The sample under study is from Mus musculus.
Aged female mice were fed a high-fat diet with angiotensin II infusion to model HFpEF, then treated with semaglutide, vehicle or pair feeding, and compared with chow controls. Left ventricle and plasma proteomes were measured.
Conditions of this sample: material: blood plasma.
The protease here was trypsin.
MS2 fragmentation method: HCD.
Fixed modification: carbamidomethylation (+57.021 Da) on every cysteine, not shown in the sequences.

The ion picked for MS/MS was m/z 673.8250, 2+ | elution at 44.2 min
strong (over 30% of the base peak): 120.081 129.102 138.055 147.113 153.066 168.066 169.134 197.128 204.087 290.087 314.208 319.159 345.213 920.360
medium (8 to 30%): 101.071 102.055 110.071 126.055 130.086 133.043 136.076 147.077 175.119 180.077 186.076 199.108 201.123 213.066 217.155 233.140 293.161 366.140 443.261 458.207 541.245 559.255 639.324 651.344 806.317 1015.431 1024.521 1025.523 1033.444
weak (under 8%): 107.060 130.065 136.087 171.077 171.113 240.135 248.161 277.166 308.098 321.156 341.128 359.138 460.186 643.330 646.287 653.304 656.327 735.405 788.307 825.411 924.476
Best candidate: TPCTVSCNIPVV
Confidence: 99%
Modified residues: only the fixed ones
Calculated mass: 1345.6370 Da
Share of listed intensity explained: 20%
Bonds covered: 9 of 11
Source protein: Fibrinogen beta chain (Fgb, Q8K0E8)
Location: 215-226
Termini: one end was not made by the enzyme
Marked peaks:
mz,ion
314.208,y3
920.360,b8
1033.444,b9
559.255,b5
217.155,y2
133.043,immonium C(cam)
541.245,b5-H2O
806.317,b7
199.108,b2
1015.431,b9-H2O
460.186,b4
646.287,b6
171.113,a2
341.128,b3-H2O
788.307,b7-H2O
359.138,b3